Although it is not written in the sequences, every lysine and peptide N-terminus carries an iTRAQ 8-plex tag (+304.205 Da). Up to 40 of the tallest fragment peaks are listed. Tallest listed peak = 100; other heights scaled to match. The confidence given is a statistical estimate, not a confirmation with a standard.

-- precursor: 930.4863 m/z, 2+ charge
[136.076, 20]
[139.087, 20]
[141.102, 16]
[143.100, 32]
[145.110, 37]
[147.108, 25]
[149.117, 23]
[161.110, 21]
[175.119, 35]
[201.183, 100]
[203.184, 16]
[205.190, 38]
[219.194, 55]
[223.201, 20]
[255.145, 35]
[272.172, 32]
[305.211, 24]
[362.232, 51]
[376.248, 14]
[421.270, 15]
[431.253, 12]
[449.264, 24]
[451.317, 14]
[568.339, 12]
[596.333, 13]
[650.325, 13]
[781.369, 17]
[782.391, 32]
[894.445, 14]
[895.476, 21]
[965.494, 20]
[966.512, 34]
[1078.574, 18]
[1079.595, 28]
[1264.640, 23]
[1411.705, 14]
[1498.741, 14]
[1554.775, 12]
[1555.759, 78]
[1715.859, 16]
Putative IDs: {"GSFGELALMYNTPR": "99%"}
Modified residues: only the fixed ones
Monoisotopic mass: 1858.9554 Da
Mass error: +1.4 ppm
Backbone bonds with an ion: 10 of 13
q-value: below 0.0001
Assignments:
[136.076, 20] [Imm-Y]
[139.087, 20] [unassigned]
[141.102, 16] [unassigned]
[143.100, 32] [unassigned]
[145.110, 37] [unassigned]
[147.108, 25] [unassigned]
[149.117, 23] [unassigned]
[161.110, 21] [unassigned]
[175.119, 35] [y1+]
[201.183, 100] [unassigned]
[203.184, 16] [unassigned]
[205.190, 38] [unassigned]
[219.194, 55] [unassigned]
[223.201, 20] [unassigned]
[255.145, 35] [y2-NH3+]
[272.172, 32] [y2+]
[305.211, 24] [tag ion]
[362.232, 51] [b1+]
[376.248, 14] [unassigned]
[421.270, 15] [a2+]
[431.253, 12] [b2-H2O+]
[449.264, 24] [b2+]
[451.317, 14] [unassigned]
[568.339, 12] [a3+]
[596.333, 13] [b3+]
[650.325, 13] [y5+]
[781.369, 17] [y6+]
[782.391, 32] [b5+]
[894.445, 14] [y7+]
[895.476, 21] [b6+]
[965.494, 20] [y8+]
[966.512, 34] [b7+]
[1078.574, 18] [y9+]
[1079.595, 28] [b8+]
[1264.640, 23] [y11+]
[1411.705, 14] [y12+]
[1498.741, 14] [y13+]
[1554.775, 12] [unassigned]
[1555.759, 78] [unassigned]
[1715.859, 16] [unassigned]

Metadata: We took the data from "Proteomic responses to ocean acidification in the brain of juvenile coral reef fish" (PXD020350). Material from Acanthochromis polyacanthus was analysed. Digestion of the proteins employed trypsin. The mass spectrometer used for acquisition was Q Exactive HF.